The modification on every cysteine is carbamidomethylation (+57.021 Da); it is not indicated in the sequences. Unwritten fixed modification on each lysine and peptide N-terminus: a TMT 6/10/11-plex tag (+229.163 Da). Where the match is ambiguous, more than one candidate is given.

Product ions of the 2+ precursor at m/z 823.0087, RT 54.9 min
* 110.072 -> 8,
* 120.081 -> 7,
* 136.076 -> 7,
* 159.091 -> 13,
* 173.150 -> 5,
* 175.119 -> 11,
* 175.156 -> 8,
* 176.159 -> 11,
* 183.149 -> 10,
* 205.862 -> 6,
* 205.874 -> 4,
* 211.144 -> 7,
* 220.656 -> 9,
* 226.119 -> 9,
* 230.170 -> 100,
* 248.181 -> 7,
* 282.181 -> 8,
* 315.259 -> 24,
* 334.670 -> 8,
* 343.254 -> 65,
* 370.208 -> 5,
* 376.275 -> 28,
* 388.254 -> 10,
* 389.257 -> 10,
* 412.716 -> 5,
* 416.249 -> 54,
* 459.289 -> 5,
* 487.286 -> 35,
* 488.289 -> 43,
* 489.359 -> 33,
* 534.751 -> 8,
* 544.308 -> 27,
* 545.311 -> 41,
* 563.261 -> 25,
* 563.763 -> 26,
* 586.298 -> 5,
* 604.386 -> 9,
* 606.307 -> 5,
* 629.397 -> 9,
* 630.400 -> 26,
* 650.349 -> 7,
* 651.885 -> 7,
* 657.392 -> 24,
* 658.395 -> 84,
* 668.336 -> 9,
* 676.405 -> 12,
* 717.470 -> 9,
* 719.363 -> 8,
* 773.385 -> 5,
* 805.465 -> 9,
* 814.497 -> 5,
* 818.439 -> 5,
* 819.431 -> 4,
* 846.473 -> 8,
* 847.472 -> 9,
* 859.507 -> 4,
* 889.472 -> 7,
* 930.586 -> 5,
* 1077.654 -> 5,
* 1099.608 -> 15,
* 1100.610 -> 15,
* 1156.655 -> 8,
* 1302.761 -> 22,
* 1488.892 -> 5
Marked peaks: 230.17: whole tag, 343.25: b_1, 489.36: y_2, 376.28: y_1, 315.26: a_1, 1302.76: y_9, 717.47: y_4, 604.39: y_3, 1156.66: b_8, 651.89: y_9²⁺, 120.08: F immonium, 814.50: parent-NH3²⁺, 930.59: y_6, 586.30: internal PQFNV, 1077.65: y_7
Hits:
1) LPQFNVIDLK, probability 0.99
PTMs: only the fixed ones; Formula: C72[13C]8H131N15[15N]2O19; Mass error: +0.7 ppm; Explained intensity: 32%; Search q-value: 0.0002; Protein's organism: Oceanidesulfovibrio marinus; Order not shown by the fragments: P2-Q3, N5-V6

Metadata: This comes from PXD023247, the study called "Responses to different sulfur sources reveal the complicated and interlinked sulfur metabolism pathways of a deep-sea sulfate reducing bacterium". The sample comes from Oceanidesulfovibrio marinus. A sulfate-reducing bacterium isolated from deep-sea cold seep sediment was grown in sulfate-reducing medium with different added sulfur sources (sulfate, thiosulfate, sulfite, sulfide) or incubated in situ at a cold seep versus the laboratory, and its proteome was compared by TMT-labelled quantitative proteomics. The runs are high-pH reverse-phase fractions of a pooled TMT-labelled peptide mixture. Proteolysis: trypsin. The spectra come from Q Exactive Plus, and fragmentation was by HCD.